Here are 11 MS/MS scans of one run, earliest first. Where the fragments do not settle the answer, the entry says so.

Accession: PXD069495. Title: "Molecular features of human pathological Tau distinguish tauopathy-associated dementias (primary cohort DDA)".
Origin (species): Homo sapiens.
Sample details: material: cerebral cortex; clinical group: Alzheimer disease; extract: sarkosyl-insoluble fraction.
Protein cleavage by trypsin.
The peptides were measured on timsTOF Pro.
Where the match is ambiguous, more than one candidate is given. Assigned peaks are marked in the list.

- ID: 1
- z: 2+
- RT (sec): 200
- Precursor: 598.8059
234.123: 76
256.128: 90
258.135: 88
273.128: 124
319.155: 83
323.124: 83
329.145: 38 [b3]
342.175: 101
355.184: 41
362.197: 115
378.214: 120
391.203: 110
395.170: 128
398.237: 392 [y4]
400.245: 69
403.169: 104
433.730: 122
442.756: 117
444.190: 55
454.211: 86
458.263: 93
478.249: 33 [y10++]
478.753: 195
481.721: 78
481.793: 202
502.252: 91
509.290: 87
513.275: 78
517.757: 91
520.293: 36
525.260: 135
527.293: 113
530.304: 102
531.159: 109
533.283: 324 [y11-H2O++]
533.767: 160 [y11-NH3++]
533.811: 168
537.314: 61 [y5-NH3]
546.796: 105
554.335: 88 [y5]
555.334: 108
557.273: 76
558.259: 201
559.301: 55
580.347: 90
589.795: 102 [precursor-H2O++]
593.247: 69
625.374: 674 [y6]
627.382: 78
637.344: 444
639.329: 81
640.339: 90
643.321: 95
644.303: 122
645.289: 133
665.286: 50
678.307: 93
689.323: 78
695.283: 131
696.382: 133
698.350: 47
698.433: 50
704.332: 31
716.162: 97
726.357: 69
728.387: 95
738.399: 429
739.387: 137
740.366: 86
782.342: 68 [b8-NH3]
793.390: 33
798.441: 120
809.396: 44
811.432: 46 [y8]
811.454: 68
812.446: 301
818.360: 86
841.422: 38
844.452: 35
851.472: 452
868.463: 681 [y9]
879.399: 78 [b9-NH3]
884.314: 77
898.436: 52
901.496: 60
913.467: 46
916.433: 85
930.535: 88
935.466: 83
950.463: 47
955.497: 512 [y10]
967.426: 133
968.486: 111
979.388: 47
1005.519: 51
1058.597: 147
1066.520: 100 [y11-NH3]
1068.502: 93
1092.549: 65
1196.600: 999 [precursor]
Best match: [Acetyl]-AQSGGEARPGPK 0.99
Mods: acetylation on the N-terminus; Molecular formula: C49H81N17O18; Precursor mass error: +2.3 ppm; Share of listed intensity explained: 33%; Cleavages seen: 6 of 11; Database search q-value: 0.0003; Order not shown by the fragments: A1-Q2, G5-E6, P9-K12

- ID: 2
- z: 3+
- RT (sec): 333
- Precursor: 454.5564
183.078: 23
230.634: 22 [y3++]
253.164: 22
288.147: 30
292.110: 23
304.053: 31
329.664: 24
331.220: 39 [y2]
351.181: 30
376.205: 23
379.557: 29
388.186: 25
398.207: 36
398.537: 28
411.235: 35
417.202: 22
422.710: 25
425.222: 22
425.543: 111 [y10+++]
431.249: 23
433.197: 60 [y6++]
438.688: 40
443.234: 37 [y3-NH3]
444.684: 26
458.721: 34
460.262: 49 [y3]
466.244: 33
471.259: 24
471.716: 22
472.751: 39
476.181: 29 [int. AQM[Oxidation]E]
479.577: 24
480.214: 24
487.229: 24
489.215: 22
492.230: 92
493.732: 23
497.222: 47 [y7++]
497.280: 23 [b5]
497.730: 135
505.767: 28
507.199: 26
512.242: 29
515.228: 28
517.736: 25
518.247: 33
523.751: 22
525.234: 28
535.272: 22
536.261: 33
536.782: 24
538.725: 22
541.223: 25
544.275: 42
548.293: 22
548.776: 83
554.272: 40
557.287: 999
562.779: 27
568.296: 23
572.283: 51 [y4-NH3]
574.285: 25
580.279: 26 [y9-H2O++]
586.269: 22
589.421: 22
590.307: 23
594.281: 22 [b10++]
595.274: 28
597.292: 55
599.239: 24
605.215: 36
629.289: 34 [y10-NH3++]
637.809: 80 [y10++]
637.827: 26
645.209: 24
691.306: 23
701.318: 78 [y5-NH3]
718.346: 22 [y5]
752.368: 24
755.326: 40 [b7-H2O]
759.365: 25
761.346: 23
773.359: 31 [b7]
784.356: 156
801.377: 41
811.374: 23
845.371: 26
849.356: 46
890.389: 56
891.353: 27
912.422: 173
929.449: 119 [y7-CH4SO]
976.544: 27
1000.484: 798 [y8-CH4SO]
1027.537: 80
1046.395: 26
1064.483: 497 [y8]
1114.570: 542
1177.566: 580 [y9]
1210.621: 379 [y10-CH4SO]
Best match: SPLAQM[Oxidation]EEERR 0.99
Mods: oxidation on M6; Molecular formula: C54H92N18O21S; Precursor mass error: +5.0 ppm; Share of listed intensity explained: 43%; Cleavages seen: 10 of 10; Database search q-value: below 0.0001; Order not shown by the fragments: none

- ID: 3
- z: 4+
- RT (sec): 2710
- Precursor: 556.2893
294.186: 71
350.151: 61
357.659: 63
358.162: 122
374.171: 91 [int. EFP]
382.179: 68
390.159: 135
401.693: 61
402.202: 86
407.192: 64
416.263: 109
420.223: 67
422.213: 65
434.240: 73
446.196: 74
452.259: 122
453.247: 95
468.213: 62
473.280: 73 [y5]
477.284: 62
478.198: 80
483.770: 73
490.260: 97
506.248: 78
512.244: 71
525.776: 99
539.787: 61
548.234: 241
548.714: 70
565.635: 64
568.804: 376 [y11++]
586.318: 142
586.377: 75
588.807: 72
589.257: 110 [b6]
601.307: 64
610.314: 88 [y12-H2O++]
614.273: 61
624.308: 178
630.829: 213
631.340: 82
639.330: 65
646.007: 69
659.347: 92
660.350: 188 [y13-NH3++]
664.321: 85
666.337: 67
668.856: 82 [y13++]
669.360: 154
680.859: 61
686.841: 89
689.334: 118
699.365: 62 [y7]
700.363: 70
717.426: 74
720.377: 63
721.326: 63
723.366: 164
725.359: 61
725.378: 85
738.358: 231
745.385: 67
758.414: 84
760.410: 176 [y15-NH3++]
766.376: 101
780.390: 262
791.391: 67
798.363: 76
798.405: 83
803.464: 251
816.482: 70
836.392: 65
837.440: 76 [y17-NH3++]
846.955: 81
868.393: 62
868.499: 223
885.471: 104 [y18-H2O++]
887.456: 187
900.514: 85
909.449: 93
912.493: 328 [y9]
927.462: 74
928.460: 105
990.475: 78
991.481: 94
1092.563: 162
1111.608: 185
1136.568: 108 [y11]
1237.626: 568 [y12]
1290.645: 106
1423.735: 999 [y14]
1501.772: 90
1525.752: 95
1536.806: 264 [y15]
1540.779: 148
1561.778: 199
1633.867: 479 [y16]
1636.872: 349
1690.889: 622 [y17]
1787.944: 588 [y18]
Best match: ASEFPGPLSVTSHGRPEAPGTK 0.99
Mods: none; Molecular formula: C97H152N28O32; Precursor mass error: +6.9 ppm; Share of listed intensity explained: 39%; Cleavages seen: 11 of 21; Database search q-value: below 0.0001; Order not shown by the fragments: A1-F4, S12-H13, G14-R15, P16-E17, A18-K22

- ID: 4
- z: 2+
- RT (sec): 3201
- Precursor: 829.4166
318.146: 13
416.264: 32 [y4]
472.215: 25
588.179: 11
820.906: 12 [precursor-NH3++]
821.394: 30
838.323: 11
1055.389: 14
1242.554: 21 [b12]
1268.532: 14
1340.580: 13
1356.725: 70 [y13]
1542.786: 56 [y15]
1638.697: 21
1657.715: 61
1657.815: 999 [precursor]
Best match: DADIGVAEAERDAGIR 0.60 / other 0.40

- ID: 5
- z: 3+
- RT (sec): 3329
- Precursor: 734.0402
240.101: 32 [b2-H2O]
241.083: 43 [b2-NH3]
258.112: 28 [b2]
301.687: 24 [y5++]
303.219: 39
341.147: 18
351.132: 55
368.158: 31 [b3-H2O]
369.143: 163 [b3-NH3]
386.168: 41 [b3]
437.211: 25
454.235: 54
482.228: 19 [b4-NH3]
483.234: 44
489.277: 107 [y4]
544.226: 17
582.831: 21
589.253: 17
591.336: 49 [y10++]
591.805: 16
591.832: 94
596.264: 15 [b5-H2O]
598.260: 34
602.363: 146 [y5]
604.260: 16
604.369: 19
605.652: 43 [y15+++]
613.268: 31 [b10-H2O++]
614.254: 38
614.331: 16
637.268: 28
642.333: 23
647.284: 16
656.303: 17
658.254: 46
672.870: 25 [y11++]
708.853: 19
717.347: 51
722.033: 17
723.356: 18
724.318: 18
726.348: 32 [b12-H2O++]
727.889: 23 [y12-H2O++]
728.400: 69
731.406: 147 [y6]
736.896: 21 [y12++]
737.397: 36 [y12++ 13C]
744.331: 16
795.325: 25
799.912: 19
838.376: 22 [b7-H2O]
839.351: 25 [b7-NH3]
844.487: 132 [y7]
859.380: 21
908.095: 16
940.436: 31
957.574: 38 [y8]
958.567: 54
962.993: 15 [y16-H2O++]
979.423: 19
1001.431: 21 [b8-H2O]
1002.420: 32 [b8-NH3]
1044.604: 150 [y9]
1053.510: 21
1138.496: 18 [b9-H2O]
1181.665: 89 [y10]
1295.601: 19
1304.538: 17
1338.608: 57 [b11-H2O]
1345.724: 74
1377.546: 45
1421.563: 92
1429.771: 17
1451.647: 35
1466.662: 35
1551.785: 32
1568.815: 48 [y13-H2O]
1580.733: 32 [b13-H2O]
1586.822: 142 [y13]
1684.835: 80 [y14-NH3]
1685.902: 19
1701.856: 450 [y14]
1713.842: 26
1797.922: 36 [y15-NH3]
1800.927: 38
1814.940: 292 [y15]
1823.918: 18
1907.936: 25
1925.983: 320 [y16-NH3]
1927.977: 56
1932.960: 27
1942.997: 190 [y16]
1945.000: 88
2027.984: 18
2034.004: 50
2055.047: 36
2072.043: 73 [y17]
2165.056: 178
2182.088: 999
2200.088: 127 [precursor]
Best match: QEQIDNQYHSLLELGEKR 0.99
Mods: none; Molecular formula: C94H150N28O33; Precursor mass error: +3.1 ppm; Share of listed intensity explained: 53%; Cleavages seen: 14 of 17; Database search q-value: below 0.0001; Order not shown by the fragments: G15-R18

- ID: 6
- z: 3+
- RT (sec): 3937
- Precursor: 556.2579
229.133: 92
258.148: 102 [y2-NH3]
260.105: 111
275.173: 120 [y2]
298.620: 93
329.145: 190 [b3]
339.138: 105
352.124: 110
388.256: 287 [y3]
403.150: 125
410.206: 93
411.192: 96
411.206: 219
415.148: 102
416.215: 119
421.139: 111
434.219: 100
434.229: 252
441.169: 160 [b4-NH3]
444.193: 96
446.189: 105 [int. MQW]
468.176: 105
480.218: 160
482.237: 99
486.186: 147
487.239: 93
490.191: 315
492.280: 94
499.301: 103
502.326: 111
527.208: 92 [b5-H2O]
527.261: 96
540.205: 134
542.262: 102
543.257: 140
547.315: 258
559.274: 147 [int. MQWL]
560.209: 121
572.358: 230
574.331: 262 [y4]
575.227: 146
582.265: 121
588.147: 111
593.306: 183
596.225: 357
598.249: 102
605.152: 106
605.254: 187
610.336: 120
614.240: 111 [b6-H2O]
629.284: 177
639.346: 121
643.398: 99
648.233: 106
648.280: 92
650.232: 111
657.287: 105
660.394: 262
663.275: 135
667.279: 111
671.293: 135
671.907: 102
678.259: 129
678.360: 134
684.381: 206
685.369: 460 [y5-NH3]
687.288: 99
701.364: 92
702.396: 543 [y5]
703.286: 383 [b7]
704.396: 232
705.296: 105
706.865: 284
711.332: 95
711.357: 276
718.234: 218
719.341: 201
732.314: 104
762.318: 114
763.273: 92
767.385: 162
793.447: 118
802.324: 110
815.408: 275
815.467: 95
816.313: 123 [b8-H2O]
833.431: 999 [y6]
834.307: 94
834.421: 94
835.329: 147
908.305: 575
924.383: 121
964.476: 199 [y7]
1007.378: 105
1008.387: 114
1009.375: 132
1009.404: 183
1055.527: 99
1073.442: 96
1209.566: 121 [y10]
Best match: AQEESSAMMQWLQK 0.99
Mods: none; Molecular formula: C70H111N19O24S2; Precursor mass error: +1.7 ppm; Share of listed intensity explained: 27%; Cleavages seen: 8 of 13; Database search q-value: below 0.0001; Order not shown by the fragments: A1-E3, S5-A7, Q13-K14
Looks chimeric with: DHINLPGFSGQNPLR, charge 3, m/z 555.62; its peaks: 480.218 [b4], 499.301 [y4], 593.306 [b5], 684.381 [y6]

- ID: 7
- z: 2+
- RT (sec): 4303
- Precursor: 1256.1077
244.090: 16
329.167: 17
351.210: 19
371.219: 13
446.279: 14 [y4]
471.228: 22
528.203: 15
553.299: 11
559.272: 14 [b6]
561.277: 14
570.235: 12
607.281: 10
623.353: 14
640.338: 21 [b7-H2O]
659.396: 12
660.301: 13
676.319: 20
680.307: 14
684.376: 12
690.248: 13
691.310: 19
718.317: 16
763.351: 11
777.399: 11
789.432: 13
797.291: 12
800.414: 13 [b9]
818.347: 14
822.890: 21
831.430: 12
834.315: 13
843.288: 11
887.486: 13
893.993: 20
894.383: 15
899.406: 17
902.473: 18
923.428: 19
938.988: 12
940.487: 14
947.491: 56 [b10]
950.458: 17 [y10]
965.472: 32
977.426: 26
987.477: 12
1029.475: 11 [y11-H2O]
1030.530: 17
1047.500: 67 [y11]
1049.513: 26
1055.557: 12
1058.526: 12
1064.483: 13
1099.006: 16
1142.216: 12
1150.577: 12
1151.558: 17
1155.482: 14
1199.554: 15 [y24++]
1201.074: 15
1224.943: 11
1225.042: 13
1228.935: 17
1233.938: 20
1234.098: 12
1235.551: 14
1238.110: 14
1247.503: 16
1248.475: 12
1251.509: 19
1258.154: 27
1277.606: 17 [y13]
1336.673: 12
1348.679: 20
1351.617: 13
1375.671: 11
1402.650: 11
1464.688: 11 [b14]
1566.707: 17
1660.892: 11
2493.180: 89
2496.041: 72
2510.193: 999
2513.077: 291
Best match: LASGETVAAFC[Propionamide]LTEPSSGSDAASIR 0.90
Mods: propionamide on C11; Molecular formula: C105H171N29O40S; Precursor mass error: +2.0 ppm; Share of listed intensity explained: 9%; Cleavages seen: 8 of 24; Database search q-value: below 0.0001; Order not shown by the fragments: A2-T6, V7-A9, C11-L12, T13-E14, S16-A21, A22-R25

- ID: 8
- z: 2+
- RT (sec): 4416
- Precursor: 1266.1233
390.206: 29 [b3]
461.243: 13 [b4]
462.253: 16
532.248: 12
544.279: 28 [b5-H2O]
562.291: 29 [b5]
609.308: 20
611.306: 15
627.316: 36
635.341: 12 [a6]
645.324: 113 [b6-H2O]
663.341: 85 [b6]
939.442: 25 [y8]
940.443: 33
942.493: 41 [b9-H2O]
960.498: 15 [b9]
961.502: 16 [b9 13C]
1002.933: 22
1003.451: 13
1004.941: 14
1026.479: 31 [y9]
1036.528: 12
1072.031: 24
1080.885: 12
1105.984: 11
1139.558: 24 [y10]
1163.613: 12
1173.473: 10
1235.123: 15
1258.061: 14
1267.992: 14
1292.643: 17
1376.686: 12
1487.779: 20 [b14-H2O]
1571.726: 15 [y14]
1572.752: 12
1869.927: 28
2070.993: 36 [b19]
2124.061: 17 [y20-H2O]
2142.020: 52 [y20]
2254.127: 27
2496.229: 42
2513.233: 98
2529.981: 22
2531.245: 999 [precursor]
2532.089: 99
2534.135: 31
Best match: EFIATTPSITTETISTTM[Oxidation]ENSLK 0.90
Mods: oxidation on M18; Molecular formula: C108H179N25O42S; Precursor mass error: -1.6 ppm; Share of listed intensity explained: 70%; Cleavages seen: 9 of 22; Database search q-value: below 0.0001; Order not shown by the fragments: E1-I3, P7-I9, T10-T13, T16-E19, N20-K23

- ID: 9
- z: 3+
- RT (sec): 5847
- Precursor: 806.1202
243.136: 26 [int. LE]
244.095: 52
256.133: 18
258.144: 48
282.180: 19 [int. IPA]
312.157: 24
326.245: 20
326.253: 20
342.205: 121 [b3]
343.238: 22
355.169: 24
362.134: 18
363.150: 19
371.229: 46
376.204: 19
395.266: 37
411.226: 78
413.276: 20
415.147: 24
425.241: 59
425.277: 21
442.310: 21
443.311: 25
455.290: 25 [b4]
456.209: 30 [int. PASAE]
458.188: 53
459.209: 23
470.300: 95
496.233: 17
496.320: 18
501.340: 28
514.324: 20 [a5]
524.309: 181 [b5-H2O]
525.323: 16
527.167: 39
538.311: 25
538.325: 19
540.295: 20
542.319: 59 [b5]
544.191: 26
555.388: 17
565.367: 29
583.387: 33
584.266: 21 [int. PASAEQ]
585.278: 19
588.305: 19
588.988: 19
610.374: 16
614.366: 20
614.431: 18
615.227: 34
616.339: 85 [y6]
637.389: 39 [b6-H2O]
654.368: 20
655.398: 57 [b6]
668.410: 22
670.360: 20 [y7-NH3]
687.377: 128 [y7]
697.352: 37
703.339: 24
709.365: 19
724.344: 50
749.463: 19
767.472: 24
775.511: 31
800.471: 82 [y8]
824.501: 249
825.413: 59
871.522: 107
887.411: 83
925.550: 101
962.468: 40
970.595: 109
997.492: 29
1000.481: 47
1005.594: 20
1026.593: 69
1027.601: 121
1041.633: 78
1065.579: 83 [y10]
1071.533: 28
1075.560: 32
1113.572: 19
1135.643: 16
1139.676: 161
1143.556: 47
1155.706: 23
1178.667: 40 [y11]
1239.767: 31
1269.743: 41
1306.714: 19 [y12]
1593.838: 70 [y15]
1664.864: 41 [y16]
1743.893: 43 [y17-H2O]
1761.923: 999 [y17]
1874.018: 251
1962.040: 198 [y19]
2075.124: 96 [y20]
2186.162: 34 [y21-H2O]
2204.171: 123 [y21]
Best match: VLELSIPASAEQIQHLAGAIAER 0.99
Mods: none; Molecular formula: C106H178N30O34; Precursor mass error: +11.0 ppm; Share of listed intensity explained: 45%; Cleavages seen: 13 of 22; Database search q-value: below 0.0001; Order not shown by the fragments: V1-L2, S9-E11, Q14-H15, G18-R23

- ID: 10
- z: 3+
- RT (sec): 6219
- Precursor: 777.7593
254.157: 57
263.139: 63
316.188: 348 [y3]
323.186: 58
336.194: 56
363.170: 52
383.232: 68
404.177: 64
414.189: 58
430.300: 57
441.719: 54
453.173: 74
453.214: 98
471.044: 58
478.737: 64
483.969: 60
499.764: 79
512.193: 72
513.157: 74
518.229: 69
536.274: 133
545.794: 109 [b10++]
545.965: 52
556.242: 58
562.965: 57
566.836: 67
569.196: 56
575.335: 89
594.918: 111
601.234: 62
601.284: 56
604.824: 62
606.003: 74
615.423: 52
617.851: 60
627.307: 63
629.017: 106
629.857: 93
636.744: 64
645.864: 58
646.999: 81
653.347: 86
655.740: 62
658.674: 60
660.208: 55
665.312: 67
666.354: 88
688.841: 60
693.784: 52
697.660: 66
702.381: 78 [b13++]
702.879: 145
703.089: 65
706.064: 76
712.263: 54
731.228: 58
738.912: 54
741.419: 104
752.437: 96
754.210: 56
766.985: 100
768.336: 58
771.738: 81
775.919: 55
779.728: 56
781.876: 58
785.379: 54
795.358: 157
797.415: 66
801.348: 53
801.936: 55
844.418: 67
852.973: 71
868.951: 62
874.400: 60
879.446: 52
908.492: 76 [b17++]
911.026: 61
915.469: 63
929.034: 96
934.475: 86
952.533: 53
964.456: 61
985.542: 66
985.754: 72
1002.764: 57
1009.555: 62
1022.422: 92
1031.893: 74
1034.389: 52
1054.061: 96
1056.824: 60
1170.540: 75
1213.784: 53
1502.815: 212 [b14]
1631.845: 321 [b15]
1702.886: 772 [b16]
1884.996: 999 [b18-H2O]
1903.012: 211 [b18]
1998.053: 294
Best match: HGQYGLALHLIEAVEAISLPSL 0.90
Mods: none; Molecular formula: C107H171N27O31; Precursor mass error: -3.2 ppm; Share of listed intensity explained: 32%; Cleavages seen: 8 of 21; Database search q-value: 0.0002; Order not shown by the fragments: H1-L10, I11-A13, P20-L22

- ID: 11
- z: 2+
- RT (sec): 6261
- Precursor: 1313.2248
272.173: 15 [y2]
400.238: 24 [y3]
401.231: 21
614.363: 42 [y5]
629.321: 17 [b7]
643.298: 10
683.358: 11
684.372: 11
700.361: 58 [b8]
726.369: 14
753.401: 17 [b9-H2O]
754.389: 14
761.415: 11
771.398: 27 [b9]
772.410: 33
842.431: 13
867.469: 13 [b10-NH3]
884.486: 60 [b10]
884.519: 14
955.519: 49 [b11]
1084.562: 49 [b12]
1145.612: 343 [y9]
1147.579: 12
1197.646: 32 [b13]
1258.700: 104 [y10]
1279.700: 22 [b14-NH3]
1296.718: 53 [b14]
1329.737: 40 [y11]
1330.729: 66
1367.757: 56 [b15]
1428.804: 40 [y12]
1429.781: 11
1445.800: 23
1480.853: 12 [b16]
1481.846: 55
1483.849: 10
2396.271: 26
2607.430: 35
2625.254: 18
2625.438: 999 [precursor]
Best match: LGSGSVQAALAELVALPC[Propionamide]LFTLQPR 0.90
Mods: propionamide on C18; Molecular formula: C118H197N31O34S; Precursor mass error: -0.4 ppm; Share of listed intensity explained: 84%; Cleavages seen: 13 of 24; Order not shown by the fragments: L1-Q7, P17-F20, T21-L22, P24-R25